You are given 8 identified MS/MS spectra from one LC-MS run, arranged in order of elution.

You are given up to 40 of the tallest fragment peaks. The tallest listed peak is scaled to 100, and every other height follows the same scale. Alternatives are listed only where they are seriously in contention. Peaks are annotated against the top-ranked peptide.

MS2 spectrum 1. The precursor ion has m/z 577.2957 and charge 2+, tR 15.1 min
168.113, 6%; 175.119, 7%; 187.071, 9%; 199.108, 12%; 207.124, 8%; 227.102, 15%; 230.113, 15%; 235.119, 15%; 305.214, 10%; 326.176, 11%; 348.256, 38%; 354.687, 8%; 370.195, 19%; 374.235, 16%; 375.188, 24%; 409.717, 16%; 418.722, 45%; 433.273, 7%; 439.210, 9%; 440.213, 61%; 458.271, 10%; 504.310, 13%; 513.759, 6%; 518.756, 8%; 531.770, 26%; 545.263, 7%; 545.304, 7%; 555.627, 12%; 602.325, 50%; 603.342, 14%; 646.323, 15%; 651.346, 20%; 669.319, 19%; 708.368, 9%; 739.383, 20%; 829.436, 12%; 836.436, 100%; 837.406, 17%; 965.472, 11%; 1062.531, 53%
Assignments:
| m/z | ion |
|---|---|
| 433.27 | b1 +(tmtpro)-Q |
| 504.31 | b2 +A |
| 651.35 | b3 +M(ox) |
| 708.37 | b4 +G |
| 837.41 | b5 +E |
| 965.47 | b6 +Q |
| 305.21 | whole tag |
Interpretation: (tmtpro)-QAM(ox)GEQAV
P(correct): 0.85
Modifications: a TMTpro tag on the N-terminus and oxidation on M3
Molecular formula: C41[13C]7H81N11[15N]2O17S
Precursor error: -0.1 ppm
Share of listed intensity explained: 11%
Peptide ends: one end was not made by the enzyme

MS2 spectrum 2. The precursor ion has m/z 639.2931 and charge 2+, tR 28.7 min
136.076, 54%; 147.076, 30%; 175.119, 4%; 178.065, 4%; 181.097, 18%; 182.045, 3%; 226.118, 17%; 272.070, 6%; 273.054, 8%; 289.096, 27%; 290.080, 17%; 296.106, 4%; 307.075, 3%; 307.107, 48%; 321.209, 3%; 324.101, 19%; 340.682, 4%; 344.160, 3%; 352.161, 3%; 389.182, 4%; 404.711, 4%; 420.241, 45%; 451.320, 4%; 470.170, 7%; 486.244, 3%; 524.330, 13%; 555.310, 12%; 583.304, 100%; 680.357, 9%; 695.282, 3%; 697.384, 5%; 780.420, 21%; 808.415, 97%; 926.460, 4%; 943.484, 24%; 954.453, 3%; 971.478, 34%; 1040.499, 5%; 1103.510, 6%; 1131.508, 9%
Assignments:
| m/z | ion |
|---|---|
| 147.08 | y1 +Q |
| 307.11 | y2 +C(cam) |
| 470.17 | y3 +Y |
| 695.28 | y5 +PQ |
| 420.24 | b1 +(tmtpro)-D |
| 583.30 | b2 +Y |
| 680.36 | b3 +P |
| 808.42 | b4 +Q |
| 971.48 | b5 +Y |
| 1131.51 | b6 +C(cam) |
| 289.10 | y2-H2O |
| 290.08 | y2-NH3 |
| 954.45 | b5-NH3 |
| 555.31 | a2 |
| 780.42 | a4 |
| 943.48 | a5 |
| 1103.51 | a6 |
| 226.12 | PQ internal |
| 296.11 | YC(cam)-CO internal |
| 324.10 | YC(cam) internal |
| 389.18 | YPQ internal |
| 136.08 | immonium Y |
Interpretation: (tmtpro)-DYPQYC(cam)Q
P(correct): 0.99
Modifications: a TMTpro tag on the N-terminus and carbamidomethylation on C6
Molecular formula: C50[13C]7H81N11[15N]2O18S
Precursor error: -0.2 ppm
Share of listed intensity explained: 86%
Peptide ends: one end was not made by the enzyme

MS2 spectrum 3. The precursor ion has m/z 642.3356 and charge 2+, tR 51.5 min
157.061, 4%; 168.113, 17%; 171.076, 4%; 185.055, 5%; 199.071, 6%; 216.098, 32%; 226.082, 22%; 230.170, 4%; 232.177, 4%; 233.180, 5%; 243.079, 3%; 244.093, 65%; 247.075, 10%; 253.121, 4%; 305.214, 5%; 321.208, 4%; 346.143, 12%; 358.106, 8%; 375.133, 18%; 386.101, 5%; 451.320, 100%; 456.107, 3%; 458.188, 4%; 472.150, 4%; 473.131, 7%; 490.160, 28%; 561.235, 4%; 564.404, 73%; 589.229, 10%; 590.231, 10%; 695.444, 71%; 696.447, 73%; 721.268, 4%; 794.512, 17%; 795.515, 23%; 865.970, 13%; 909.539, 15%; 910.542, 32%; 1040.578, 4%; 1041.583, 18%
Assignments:
| m/z | ion |
|---|---|
| 451.32 | y1 +K(tmtpro) |
| 564.40 | y2 +I |
| 695.44 | y3 +M |
| 794.51 | y4 +V |
| 909.54 | y5 +D |
| 1040.58 | y6 +M |
| 244.09 | b2 +NE |
| 375.13 | b3 +M |
| 490.16 | b4 +D |
| 589.23 | b5 +V |
| 226.08 | b2-H2O |
| 358.11 | b3-NH3 |
| 472.15 | b4-H2O |
| 473.13 | b4-NH3 |
| 216.10 | a2 |
| 561.24 | a5 |
| 247.08 | MD internal |
| 346.14 | MDV internal |
| 305.21 | whole tag |
Interpretation: NEMDVMIK(tmtpro)
P(correct): 0.99
Modifications: a TMTpro tag on K8
Molecular formula: C48[13C]7H95N11[15N]2O17S2
Precursor error: -1.5 ppm
Share of listed intensity explained: 67%

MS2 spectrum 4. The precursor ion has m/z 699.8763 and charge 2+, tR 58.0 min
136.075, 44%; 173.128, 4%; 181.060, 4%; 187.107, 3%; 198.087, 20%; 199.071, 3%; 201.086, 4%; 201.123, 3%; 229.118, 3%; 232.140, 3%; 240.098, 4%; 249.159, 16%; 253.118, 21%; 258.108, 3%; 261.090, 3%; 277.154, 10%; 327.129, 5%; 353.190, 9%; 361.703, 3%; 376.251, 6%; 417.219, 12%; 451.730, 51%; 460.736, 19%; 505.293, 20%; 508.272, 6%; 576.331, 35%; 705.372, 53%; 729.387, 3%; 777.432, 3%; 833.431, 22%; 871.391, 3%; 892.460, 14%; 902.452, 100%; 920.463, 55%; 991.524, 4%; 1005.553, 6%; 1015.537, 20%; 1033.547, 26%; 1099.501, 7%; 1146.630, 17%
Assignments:
| m/z | ion |
|---|---|
| 253.12 | y2 +YA |
| 376.25 | b1 +(tmtpro)-A |
| 505.29 | b2 +E |
| 576.33 | b3 +A |
| 705.37 | b4 +E |
| 833.43 | b5 +Q |
| 920.46 | b6 +S |
| 1033.55 | b7 +I |
| 1146.63 | b8 +L |
| 902.45 | b6-H2O |
| 1015.54 | b7-H2O |
| 1005.55 | a7 |
| 173.13 | SI-CO internal |
| 201.09 | EA internal |
| 201.12 | SI internal |
| 240.10 | EQ-H2O internal |
| 249.16 | LY-CO internal |
| 258.11 | EQ internal |
| 277.15 | LY internal |
| 136.08 | immonium Y |
Interpretation: (tmtpro)-AEAEQSILYA
P(correct): 0.99
Modifications: a TMTpro tag on the N-terminus
Molecular formula: C56[13C]7H100N12[15N]2O21
Precursor error: +1.2 ppm
Share of listed intensity explained: 73%
Peptide ends: one end was not made by the enzyme

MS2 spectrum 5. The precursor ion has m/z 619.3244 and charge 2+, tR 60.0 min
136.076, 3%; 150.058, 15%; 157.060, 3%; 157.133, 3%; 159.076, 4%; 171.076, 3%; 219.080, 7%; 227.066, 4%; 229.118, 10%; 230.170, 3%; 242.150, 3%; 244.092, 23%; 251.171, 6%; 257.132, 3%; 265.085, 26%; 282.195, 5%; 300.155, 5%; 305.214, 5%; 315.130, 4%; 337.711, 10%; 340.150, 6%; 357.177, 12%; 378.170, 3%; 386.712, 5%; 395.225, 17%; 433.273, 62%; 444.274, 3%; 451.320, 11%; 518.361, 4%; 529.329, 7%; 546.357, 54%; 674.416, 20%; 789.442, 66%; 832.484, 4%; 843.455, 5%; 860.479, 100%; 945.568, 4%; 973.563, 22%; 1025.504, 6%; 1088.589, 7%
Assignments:
| m/z | ion |
|---|---|
| 150.06 | y1 +M |
| 265.09 | y2 +D |
| 378.17 | y3 +I |
| 433.27 | b1 +(tmtpro)-Q |
| 546.36 | b2 +I |
| 674.42 | b3 +Q |
| 789.44 | b4 +D |
| 860.48 | b5 +A |
| 973.56 | b6 +I |
| 1088.59 | b7 +D |
| 529.33 | b2-NH3 |
| 843.46 | b5-NH3 |
| 518.36 | a2 |
| 832.48 | a5 |
| 945.57 | a6 |
| 229.12 | ID internal |
| 242.15 | IQ internal |
| 244.09 | QD internal |
| 300.16 | DAI internal |
| 315.13 | QDA internal |
| 357.18 | IQD internal |
| 305.21 | whole tag |
Interpretation: (tmtpro)-QIQDAIDM
P(correct): 0.99
Modifications: a TMTpro tag on the N-terminus
Molecular formula: C46[13C]7H89N11[15N]2O18S
Precursor error: -0.2 ppm
Share of listed intensity explained: 82%
Peptide ends: one end was not made by the enzyme

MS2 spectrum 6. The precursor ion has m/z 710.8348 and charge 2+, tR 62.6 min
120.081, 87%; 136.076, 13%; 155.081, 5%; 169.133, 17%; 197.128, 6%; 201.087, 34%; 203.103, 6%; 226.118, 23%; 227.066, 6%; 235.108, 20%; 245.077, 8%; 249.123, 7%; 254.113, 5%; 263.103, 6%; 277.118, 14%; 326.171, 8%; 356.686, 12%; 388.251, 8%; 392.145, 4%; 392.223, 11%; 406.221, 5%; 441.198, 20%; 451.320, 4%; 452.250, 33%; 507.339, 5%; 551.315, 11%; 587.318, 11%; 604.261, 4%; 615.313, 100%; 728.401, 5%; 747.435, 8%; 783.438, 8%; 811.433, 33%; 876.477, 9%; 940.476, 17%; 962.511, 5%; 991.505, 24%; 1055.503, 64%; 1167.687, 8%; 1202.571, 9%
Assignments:
| m/z | ion |
|---|---|
| 452.25 | b1 +(tmtpro)-M(ox) |
| 615.31 | b2 +Y |
| 811.43 | b4 +PV |
| 940.48 | b5 +E |
| 1055.50 | b6 +D |
| 1202.57 | b7 +F |
| 201.09 | y2-H2O |
| 551.32 | b2-CH4SO |
| 747.44 | b4-CH4SO |
| 876.48 | b5-CH4SO |
| 991.51 | b6-CH4SO |
| 587.32 | a2 |
| 783.44 | a4 |
| 169.13 | PV-CO internal |
| 197.13 | PV internal |
| 227.07 | ED-H2O internal |
| 235.11 | DF-CO internal |
| 245.08 | ED internal |
| 249.12 | FE-CO internal |
| 263.10 | DF internal |
| 277.12 | FE internal |
| 326.17 | PVE internal |
| 392.15 | EDF internal |
| 441.20 | PVED internal |
| 120.08 | immonium F |
| 136.08 | immonium Y |
Interpretation: (tmtpro)-M(ox)YPVEDFEA
P(correct): 0.99
Modifications: a TMTpro tag on the N-terminus and oxidation on M1
Molecular formula: C58[13C]7H94N10[15N]2O21S
Precursor error: -0.2 ppm
Share of listed intensity explained: 85%
Peptide ends: one end was not made by the enzyme

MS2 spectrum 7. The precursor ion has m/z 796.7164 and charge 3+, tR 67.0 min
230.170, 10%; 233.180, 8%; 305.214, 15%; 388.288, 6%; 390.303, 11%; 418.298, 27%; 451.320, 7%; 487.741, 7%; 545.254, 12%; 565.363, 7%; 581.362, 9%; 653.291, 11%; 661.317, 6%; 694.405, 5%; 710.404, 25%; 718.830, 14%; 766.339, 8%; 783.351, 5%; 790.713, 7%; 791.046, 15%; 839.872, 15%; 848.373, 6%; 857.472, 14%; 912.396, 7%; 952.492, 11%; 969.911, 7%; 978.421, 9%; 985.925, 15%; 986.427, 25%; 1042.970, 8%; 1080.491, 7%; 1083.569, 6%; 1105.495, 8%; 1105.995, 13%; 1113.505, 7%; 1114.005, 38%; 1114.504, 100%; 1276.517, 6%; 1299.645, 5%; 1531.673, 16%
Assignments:
| m/z | ion |
|---|---|
| 451.32 | y1 +K(tmtpro) |
| 565.36 | y2 +N |
| 694.41 | y3 +E |
| 487.74 | y5^2 +E(na)E |
| 545.25 | y6^2 +D |
| 653.29 | y8^2 +TD |
| 1531.67 | y10 +PE |
| 766.34 | y10^2 |
| 839.87 | y11^2 +F |
| 985.93 | y13^2 +YE |
| 418.30 | b1 +(tmtpro)-I |
| 581.36 | b2 +Y |
| 710.40 | b3 +E |
| 857.47 | b4 +F |
| 1083.57 | b6 +PE |
| 1299.65 | b8 +TD |
| 390.30 | a1 |
| 790.71 | precursor-H2O^3 |
| 791.05 | precursor-NH3^3 |
| 305.21 | whole tag |
| 986.43 | y13^2 M+1 |
Interpretation: (tmtpro)-IYEFPETDDEEENK(tmtpro), carrying a sodium ion in place of a proton (+21.982 Da) at an undetermined site
P(correct): 0.90

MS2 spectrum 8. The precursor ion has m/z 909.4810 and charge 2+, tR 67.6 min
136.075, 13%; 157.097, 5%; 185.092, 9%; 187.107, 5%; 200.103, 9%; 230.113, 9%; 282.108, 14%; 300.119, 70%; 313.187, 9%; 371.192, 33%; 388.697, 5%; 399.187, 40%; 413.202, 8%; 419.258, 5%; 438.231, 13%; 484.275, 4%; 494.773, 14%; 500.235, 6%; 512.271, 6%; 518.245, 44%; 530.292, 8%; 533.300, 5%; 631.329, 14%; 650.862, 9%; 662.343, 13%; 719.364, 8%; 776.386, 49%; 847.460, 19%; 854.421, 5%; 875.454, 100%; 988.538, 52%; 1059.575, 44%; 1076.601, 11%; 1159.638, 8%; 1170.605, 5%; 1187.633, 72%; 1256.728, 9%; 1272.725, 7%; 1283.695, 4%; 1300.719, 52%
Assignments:
| m/z | ion |
|---|---|
| 518.25 | y5 |
| 631.33 | y6 +L |
| 419.26 | b1 +(tmtpro)-N |
| 533.30 | b2 +N |
| 662.34 | b3 +E |
| 719.36 | b4 +G |
| 776.39 | b5 +G |
| 875.45 | b6 +V |
| 988.54 | b7 +I |
| 1059.58 | b8 +A |
| 1187.63 | b9 +Q |
| 1300.72 | b10 +L |
| 500.24 | y5-H2O |
| 1170.61 | b9-NH3 |
| 1283.70 | b10-NH3 |
| 847.46 | a6 |
| 1159.64 | a9 |
| 1272.73 | a10 |
| 157.10 | GV internal |
| 185.09 | PS internal |
| 200.10 | AQ internal |
| 282.11 | PSD-H2O internal |
| 300.12 | PSD internal |
| 313.19 | IAQ internal |
| 399.19 | PSDV internal |
| 413.20 | LPSD internal |
Interpretation: (tmtpro)-NNEGGVIAQLPSDVT
P(correct): 0.99
Modifications: a TMTpro tag on the N-terminus
Molecular formula: C71[13C]7H129N19[15N]2O28
Precursor error: -0.9 ppm
Share of listed intensity explained: 82%
Peptide ends: one end was not made by the enzyme

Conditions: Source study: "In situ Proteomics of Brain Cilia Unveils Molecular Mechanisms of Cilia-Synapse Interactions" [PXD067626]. Taxon: Mus musculus. Conditions of this sample: extract: streptavidin-enriched biotinylated proteins; fraction: fraction 2. Proteins were subjected to digestion with trypsin. The technique used to fragment the peptides was HCD.